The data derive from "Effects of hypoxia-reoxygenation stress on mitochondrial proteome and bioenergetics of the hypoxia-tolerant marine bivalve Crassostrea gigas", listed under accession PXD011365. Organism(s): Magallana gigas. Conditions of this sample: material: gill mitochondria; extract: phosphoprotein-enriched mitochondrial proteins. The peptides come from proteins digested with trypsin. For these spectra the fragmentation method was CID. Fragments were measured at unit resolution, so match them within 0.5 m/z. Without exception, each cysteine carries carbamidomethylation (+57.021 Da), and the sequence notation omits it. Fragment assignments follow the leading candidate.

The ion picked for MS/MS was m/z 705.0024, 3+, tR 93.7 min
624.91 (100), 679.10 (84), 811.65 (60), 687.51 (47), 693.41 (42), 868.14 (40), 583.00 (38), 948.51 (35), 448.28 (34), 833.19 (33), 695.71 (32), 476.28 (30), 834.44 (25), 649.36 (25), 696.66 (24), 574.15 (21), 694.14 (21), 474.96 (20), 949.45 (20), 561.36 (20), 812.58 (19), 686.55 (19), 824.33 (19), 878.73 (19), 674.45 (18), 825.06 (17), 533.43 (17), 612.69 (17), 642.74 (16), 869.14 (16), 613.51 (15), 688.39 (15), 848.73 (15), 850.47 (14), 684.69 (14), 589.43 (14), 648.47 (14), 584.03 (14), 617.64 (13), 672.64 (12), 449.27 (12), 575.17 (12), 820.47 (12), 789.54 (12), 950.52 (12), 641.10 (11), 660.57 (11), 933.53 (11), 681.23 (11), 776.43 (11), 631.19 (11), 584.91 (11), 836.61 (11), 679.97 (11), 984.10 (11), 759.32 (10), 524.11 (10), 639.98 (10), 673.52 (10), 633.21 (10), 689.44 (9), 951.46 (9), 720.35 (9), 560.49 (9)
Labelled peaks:
y(4): 448.28
y(5) +I: 561.36
y(6) +L: 674.45
y(7) +C: 834.44
y(8) +N: 948.51
y(12)++: 695.71
b(9)++: 476.28
b(13)++: 720.35
b(18)++: 984.10
b(6)-NH3: 649.36
y(4) isotope: 449.27
y(8) isotope: 949.45
Sequence: SVLHNDGLDN[Deamidated]VNCLIDGEK
Chance of being right: 45%
Alternatives: SVLHNDGLDNVN[Deamidated]CLIDGEK - 40%; SVLHNDGLDNVNCLIDGEK selected as M+1 - 10%